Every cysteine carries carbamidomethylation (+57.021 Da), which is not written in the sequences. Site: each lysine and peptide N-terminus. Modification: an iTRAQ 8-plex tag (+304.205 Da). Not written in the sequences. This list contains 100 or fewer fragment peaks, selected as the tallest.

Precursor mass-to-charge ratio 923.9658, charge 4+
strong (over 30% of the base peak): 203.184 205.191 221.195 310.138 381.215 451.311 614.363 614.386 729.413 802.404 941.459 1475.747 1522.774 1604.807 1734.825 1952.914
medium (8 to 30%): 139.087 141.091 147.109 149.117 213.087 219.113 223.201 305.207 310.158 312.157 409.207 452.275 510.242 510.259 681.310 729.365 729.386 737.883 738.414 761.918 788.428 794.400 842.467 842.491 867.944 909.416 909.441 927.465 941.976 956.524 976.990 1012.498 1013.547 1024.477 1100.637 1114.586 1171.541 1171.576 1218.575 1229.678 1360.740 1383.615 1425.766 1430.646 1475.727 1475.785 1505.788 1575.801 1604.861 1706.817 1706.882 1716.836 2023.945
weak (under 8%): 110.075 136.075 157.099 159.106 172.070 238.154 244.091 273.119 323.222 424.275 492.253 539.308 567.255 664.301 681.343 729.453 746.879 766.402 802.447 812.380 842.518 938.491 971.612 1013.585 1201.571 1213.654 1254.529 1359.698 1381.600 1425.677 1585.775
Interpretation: FSKEEMDQMFAAFPPDVTGNLDYK
Match probability: 99%
Could also be: n/a
Mods: only the fixed ones | Formula: C146[13C]21H254N37[15N]3O49S2 | Error: -8.9 ppm | Explained intensity: 47% | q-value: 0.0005
Fragment matches: imm. Y (136.08), int. TGN (273.12), intact tag (305.21), int. PPD (310.14), int. PPDV (409.21), a1 (424.28), y1 (451.31), b1 (452.28), b2 (539.31), y2 (614.39), b7-H2O++ (729.39), y3 (729.41), y11++ (761.92), b8++ (802.40), y4 (842.49), b9++ (867.94), b10++ (941.46), y5 (956.52), b3 (971.61), b11++ (976.99), b12++ (1012.50), y6 (1013.55), b4 (1100.64), y7 (1114.59), y8 (1213.65), b5 (1229.68), b6 (1360.74), y10 (1425.77), b7 (1475.79), y11-NH3 (1505.79), y11 (1522.77), b8-H2O (1585.78), b9-H2O (1716.84), b9 (1734.83)

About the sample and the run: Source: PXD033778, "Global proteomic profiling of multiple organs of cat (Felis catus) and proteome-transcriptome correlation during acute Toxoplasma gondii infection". The specimen is from Felis catus. Recorded for this sample: time: 7 days post-infection. Digested with trypsin. The measurements were made on TripleTOF 5600.